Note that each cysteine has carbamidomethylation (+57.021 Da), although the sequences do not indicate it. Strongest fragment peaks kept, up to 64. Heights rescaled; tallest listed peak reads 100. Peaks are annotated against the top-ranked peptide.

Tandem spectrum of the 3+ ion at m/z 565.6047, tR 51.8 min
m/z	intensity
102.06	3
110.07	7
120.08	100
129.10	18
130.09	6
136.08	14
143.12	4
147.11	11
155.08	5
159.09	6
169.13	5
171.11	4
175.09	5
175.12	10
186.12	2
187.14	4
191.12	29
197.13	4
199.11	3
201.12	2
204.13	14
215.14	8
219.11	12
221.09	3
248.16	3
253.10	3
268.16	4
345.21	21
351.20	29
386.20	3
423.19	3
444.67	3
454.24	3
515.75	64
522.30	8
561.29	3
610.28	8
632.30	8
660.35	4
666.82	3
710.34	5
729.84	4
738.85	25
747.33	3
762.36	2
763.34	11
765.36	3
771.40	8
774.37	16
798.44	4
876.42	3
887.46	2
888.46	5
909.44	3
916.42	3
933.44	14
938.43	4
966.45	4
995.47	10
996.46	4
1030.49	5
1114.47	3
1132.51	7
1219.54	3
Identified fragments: 147.11 -> y1 +K, 248.16 -> y2 +T, 345.21 -> y3 +P, 561.29 -> y5 +SE, 660.35 -> y6 +V, 938.43 -> y8 +YD, 995.47 -> y9 +G, 1132.51 -> y10 +H, 1219.54 -> y11 +S, 610.28 -> y11++, 666.82 -> y12++ +L, 710.34 -> y13++ +S, 738.85 -> y14++ +G, 774.37 -> y15++ +A, 219.11 -> b2 +FA, 129.10 -> y1-H2O, 130.09 -> y1-NH3, 729.84 -> y14-H2O++, 765.36 -> y15-H2O++, 191.12 -> a2, 171.11 -> internal PT-CO, 199.11 -> internal PT, 201.12 -> internal SL, 221.09 -> internal GY, 102.06 -> imm. E, 110.07 -> imm. H, 120.08 -> imm. F, 136.08 -> imm. Y
Peptide candidates:
1. FAGSLSHGYDVSEPTK - confident, 99%
PTMs: none | Calculated mass: 1693.7948 Da | Matched intensity: 55% | Protein match: carbonic anhydrase (AXG93_1865s1160, A0A176WG83) | Location: 116-131 | Measured neutral mass: 1693.792 Da | Specificity: one end was not made by the enzyme | Order not fixed by the main ion series: Y9-D10, S12-E13

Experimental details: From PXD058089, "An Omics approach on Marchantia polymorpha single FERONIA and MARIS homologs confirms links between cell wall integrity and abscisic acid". Source species: Marchantia polymorpha. Conditions of this sample: run type: fraction series; material: thallus with rhizoids; pooled conditions: Tak-1, Tak-2, Mpfer-1, Mpmri-1; extract: strong cation exchange fractionation; fraction: SCX fraction 8. Enzymatic digestion was performed using trypsin. Fragment spectra were generated by HCD and measured on Q Exactive Plus.